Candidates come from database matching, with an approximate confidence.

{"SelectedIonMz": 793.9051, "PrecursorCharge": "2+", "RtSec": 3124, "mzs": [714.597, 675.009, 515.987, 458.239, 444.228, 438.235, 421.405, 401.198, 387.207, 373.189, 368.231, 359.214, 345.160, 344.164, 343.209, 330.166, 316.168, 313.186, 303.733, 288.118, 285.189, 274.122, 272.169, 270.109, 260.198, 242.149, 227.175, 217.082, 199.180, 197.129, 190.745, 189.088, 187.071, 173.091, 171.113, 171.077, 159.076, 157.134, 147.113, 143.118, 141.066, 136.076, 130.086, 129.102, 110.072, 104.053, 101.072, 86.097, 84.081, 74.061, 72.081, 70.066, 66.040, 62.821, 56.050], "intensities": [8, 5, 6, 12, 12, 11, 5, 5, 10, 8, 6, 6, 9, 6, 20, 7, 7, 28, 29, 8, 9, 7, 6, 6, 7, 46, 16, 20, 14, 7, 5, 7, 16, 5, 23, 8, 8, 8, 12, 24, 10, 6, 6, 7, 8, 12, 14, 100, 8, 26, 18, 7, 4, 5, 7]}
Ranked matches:
  AVAAMLQPVM(+15.99)TDAPR | strong
Modified residues: oxidation on M10
Chemical formula: C67H115N19O21S2
Bonds covered: 7 of 14
From protein: Methionine--tRNA ligase (metG, A0A3F3HG39)
Protein positions: 471-485
Taxon: Fructobacillus tropaeoli
Neutral mass: 1585.796 Da
Matched peaks: {"y(2)": 272.169, "y(3)": 343.209, "y(4)": 458.239, "b(2)": 171.113, "b(3)": 242.149, "b(4)": 313.186, "b(5)": 444.228, "a(2)": 143.118, "a(4)": 285.189, "int DA-CO": 159.076, "int DA": 187.071, "int TD-CO": 189.088, "int PV": 197.129, "int TD": 217.082, "int TDA-H2O": 270.109, "int AAM": 274.122, "int TDA": 288.118, "int AML": 316.168, "int PVM(+15.99)": 344.164, "int MLQ": 373.189, "int AAML": 387.207, "immonium P": 70.066, "immonium V": 72.081, "immonium T": 74.061, "immonium L/I": 86.097, "immonium Q": 101.072, "immonium M": 104.053}

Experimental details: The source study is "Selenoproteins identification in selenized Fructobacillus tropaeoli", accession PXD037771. The sample was sourced from Fructobacillus tropaeoli. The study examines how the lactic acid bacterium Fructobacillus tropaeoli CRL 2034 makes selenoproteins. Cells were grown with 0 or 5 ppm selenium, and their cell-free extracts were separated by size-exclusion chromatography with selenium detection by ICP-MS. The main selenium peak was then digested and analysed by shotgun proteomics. Conditions of this sample: strain: CRL 2034; material: cell-free extract; medium: MRSf; time: 24 h growth; extract: size-exclusion chromatography selenium peak fraction, trypsin digest. The protease used was trypsin. For these measurements the instrument was Q Exactive HF and fragmentation was done by HCD.